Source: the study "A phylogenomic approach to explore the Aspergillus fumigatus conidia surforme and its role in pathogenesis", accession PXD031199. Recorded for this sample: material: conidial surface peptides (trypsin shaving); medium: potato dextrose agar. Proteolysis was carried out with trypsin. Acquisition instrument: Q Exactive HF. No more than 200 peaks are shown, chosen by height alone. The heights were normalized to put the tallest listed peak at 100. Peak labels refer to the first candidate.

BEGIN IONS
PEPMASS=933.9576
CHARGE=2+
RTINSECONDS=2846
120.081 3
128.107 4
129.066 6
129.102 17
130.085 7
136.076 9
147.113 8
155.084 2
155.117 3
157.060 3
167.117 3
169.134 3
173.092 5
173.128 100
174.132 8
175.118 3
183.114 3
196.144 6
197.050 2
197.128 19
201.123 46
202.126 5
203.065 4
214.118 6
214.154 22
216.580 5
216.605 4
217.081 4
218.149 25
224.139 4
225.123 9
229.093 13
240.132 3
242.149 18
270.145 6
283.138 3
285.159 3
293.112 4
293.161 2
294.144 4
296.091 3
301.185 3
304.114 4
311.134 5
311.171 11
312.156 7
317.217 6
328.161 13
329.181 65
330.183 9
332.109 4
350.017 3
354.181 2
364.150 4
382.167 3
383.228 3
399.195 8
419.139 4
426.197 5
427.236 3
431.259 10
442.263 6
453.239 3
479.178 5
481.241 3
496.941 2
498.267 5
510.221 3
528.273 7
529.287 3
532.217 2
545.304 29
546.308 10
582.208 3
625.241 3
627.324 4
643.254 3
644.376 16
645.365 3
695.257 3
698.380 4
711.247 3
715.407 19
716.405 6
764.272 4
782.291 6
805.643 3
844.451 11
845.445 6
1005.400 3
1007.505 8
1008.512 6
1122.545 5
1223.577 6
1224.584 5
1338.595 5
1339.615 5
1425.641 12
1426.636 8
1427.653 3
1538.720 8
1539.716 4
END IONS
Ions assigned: y1-H2O = 129.102; y1-NH3 = 130.085; immonium Y = 136.076; y1 = 147.113; a2 = 173.128; a2 isotope = 174.132; b2-H2O = 183.114; b2 = 201.123; b2 isotope = 202.126; internal-SD = 203.065; internal-VN = 214.118; internal-IQ-CO = 214.154; internal-DT = 217.081; y2 = 218.149; internal-NN = 229.093; internal-IQ = 242.149; internal-YE = 293.112; a3 = 301.185; internal-SDT = 304.114; b3-H2O = 311.171; b3-NH3 = 312.156; y3 = 317.217; internal-VNN = 328.161; b3 = 329.181; b3 isotope = 330.183; internal-DTD = 332.109; internal-YEA = 364.150; internal-AVNN = 399.195; internal-SDTD = 419.139; y4 = 431.259; b4 = 442.263; internal-DYEA = 479.178; y5-NH3 = 528.273; y5 = 545.304; y5 isotope = 546.308; y6 = 644.376; y7-NH3 = 698.380; y7 = 715.407; y7 isotope = 716.405; y8 = 844.451; y9 = 1007.505; y9 isotope = 1008.512; y10 = 1122.545; y11 = 1223.577; y11 isotope = 1224.584; y12 = 1338.595; y13 = 1425.641; y13 isotope = 1426.636; y14 = 1538.720; y14 isotope = 1539.716
Call: SIQLSDTDYEAVNNVAK
How sure: very strong
Chemical formula: C79H127N21O31; Theoretical neutral mass: 1865.9007 Da; Intensity explained: 75%; Backbone bonds with an ion: 15 of 16; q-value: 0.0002; Precursor neutral mass: 1865.901 Da; Order taken from the database: S1-I2